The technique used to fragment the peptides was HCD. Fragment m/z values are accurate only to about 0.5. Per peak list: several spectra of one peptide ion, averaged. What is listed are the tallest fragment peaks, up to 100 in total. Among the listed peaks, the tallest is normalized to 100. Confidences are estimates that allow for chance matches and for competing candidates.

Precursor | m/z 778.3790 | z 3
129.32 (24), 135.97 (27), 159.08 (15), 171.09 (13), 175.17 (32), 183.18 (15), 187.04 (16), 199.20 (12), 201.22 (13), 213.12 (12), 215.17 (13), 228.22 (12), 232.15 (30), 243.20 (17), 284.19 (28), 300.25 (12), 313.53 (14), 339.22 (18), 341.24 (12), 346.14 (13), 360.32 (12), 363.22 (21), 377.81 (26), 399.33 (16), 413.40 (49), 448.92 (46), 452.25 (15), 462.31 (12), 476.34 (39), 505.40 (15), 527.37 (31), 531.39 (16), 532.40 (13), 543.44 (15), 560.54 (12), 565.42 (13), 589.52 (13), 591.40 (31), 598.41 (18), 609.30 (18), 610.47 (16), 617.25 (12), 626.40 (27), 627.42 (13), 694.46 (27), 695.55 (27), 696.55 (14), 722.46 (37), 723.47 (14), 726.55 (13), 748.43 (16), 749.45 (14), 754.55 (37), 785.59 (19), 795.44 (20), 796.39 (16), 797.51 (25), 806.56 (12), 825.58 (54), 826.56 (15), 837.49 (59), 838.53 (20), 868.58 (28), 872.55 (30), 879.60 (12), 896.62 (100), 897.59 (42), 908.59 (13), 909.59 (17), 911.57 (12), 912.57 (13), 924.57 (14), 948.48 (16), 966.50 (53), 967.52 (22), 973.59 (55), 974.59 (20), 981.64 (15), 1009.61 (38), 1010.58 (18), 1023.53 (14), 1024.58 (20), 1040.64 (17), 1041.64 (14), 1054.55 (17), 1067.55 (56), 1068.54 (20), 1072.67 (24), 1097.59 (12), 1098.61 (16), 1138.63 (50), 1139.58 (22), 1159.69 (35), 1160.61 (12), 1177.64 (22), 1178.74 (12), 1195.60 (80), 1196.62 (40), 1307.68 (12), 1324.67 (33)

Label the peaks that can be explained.
m/z 175.17: y1
m/z 232.15: y2
m/z 363.22: y3
m/z 476.34: y4
m/z 591.40: y5
m/z 722.46: y6
m/z 837.49: y7
m/z 966.50: y8
m/z 1067.55: y9
m/z 1138.63: y10
m/z 1195.60: y11
m/z 1324.67: y12
m/z 399.33: b3
m/z 527.37: b4
m/z 626.40: b5
m/z 754.55: b6
m/z 377.81: b6^2+
m/z 825.58: b7
m/z 413.40: b7^2+
m/z 896.62: b8
m/z 448.92: b8^2+
m/z 1009.61: b9
m/z 505.40: b9^2+
m/z 806.56: b15^2+
m/z 215.17: y2-NH3
m/z 948.48: y8-H2O
m/z 879.60: b8-NH3
m/z 726.55: a6
m/z 868.58: a8
m/z 981.64: a9
m/z 589.52: b11-H2O^2+ or y11-H2O^2+
m/z 797.51: a7 or b15-H2O^2+
m/z 627.42: b5 13C
m/z 723.47: y6 13C
m/z 826.56: b7 13C
m/z 838.53: y7 13C
m/z 897.59: b8 13C
m/z 967.52: y8 13C
m/z 1010.58: b9 13C
m/z 1068.54: y9 13C
m/z 1139.58: y10 13C
m/z 1196.62: y11 13C

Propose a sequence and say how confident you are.
RLEQVQAALEGATEDMDLMGR - 99%

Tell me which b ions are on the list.
b3, b4, b5, b6, b7, b8, b9 and b15.

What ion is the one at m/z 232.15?
The peak at m/z 232.15 is assigned to y2, which represents the last 2 residues (GR), charge 1+.